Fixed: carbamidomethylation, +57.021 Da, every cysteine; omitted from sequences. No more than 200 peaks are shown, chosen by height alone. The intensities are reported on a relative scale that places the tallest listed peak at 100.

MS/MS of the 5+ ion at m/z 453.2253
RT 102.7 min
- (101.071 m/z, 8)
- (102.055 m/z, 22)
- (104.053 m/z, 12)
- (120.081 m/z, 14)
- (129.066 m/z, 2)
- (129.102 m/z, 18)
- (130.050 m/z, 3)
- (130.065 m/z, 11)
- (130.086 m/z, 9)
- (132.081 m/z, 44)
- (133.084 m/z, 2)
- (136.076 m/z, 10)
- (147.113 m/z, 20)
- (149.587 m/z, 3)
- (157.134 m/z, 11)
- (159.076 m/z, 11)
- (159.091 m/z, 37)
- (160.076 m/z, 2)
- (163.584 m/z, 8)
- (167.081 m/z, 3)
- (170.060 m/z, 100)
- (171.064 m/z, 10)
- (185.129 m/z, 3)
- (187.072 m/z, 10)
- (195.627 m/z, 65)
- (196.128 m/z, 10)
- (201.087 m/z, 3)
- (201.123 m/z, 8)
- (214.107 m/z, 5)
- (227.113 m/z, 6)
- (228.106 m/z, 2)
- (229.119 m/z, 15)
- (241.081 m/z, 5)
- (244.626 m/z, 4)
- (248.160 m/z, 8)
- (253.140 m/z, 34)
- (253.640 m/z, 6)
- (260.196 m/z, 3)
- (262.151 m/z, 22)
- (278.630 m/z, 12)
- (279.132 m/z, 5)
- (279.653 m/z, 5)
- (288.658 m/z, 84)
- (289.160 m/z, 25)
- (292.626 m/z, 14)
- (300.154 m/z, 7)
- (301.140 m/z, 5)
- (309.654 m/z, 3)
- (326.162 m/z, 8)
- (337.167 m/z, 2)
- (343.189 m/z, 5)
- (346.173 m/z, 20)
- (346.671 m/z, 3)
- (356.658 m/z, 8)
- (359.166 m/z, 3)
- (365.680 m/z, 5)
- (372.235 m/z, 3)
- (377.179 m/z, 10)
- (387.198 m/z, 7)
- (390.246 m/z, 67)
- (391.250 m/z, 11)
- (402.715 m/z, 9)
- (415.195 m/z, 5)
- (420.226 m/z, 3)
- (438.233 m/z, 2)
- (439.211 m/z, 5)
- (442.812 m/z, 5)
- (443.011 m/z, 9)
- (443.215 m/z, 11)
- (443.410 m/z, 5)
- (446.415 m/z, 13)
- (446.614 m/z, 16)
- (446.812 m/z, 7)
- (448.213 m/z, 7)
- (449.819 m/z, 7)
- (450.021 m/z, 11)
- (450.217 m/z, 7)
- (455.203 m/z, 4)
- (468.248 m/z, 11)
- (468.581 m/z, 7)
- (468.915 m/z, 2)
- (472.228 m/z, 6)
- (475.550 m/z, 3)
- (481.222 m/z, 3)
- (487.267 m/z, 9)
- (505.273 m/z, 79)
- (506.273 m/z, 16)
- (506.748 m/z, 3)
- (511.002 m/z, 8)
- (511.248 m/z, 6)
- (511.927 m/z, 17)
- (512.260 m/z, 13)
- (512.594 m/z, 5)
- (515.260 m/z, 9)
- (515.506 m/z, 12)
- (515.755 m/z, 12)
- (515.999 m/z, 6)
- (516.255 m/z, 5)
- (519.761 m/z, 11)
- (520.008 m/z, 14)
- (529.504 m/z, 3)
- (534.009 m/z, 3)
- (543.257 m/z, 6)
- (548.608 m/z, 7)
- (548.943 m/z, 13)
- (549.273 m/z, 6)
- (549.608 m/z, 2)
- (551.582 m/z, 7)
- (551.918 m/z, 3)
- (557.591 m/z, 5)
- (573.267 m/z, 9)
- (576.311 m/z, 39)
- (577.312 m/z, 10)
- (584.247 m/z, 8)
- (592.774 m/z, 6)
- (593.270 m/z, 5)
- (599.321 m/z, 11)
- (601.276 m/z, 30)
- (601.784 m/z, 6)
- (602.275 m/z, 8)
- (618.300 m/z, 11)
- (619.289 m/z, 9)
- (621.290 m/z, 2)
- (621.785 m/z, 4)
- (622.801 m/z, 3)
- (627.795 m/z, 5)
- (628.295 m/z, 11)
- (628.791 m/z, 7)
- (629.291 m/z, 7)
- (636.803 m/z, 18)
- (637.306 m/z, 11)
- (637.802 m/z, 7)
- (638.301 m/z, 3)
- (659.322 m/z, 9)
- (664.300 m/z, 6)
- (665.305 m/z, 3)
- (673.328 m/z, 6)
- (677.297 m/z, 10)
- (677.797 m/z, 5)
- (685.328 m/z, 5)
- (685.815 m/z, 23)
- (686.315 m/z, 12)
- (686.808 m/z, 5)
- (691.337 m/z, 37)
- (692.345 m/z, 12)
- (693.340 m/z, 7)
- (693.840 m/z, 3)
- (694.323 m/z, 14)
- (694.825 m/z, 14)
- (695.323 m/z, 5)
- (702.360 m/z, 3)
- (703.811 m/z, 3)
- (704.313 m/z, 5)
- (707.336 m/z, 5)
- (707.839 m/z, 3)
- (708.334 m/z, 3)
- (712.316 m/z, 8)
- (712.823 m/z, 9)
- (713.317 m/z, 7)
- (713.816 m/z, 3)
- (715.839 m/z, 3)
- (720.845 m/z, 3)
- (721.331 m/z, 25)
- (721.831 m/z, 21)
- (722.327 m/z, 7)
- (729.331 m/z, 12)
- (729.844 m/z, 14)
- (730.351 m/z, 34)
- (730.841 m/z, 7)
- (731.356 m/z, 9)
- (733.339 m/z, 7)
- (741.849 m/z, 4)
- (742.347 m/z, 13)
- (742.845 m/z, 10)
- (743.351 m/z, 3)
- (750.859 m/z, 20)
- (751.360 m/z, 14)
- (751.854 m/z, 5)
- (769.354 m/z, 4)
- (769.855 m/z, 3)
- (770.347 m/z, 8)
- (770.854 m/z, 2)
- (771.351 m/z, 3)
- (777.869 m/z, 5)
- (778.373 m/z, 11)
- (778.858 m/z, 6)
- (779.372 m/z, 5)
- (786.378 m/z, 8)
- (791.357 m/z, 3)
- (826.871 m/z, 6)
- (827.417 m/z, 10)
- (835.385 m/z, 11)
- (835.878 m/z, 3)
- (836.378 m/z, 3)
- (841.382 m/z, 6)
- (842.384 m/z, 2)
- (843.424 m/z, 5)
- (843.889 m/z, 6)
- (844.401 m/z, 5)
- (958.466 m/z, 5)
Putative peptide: WREEQMERLEALDAN[Deamidated]SRK (99%)
Modified residues: deamidation on N15 | Bonds covered: 13 of 17 | Protein's organism: Homo sapiens | Neutral mass: 2261.090 Da | Residues the ladder does not order: W1-R2, E7-R8, L9-E10, S16-R17
Marked peaks: 147.113 y1 | 390.246 y3 | 195.627 y3²⁺ | 505.273 y4 | 253.140 y4²⁺ | 576.311 y5 | 288.658 y5²⁺ | 691.337 y6 | 346.173 y6²⁺ | 402.715 y7²⁺ | 438.233 y8²⁺ | 468.248 y12³⁺ | 511.927 y13³⁺ | 343.189 b2 | 472.228 b3 | 601.276 b4 | 301.140 b4²⁺ | 729.331 b5 | 573.267 b8²⁺ | 694.323 b10²⁺ | 729.844 b11²⁺ | 786.378 b12²⁺ | 129.102 y1-H2O | 130.086 y1-NH3 | 372.235 y3-H2O | 487.267 y4-H2O | 244.626 y4-NH3²⁺ | 279.653 y5-H2O²⁺ | 673.328 y6-H2O | 337.167 y6-H2O²⁺ | 326.162 b2-NH3 | 163.584 b2-NH3²⁺ | 455.203 b3-NH3 | 228.106 b3-NH3²⁺ | 584.247 b4-NH3 | 292.626 b4-NH3²⁺ | 356.658 b5-NH3²⁺ | 621.290 b9-NH3²⁺ | 685.815 b10-NH3²⁺ | 720.845 b11-H2O²⁺ | 721.331 b11-NH3²⁺ | 777.869 b12-NH3²⁺ | 835.385 b13-NH3²⁺ | 449.819 precursor-NH3⁵⁺ | 157.134 internal-AL-CO | 159.076 internal-DA-CO | 185.129 internal-AL | 187.072 internal-DA | 201.087 internal-EA | 201.123 internal-LD-CO | 229.119 internal-LD | 300.154 internal-ALD | 359.166 internal-N[Deamidated]SR | 415.195 internal-REE | 101.071 imm(Q) | 102.055 imm(E) | 104.053 imm(M) | 159.091 imm(W) | 196.128 y3²⁺ M+1 | 253.640 y4²⁺ M+1 | 289.160 y5²⁺ M+1 | 391.250 y3 M+1 | 450.021 precursor-NH3⁵⁺ M+1 | 450.217 precursor-NH3⁵⁺ M+2 | 468.581 y12³⁺ M+1 | 468.915 y12³⁺ M+2 | 506.273 y4 M+1 | 512.260 y13³⁺ M+1 | 512.594 y13³⁺ M+2 | 577.312 y5 M+1 | 602.275 b4 M+1 | 686.315 b10-NH3²⁺ M+1 | 692.345 y6 M+1 | 694.825 b10²⁺ M+1 | 695.323 b10²⁺ M+2 | 721.831 b11-NH3²⁺ M+1 | 722.327 b11-NH3²⁺ M+2

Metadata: Species sampled: Homo sapiens. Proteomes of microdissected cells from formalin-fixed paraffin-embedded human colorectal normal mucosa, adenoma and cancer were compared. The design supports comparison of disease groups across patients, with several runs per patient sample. The sample: material: colorectal tissue, microdissected cells (FFPE); clinical group: adenoma. Proteins were digested with trypsin. Fragmentation mode: HCD.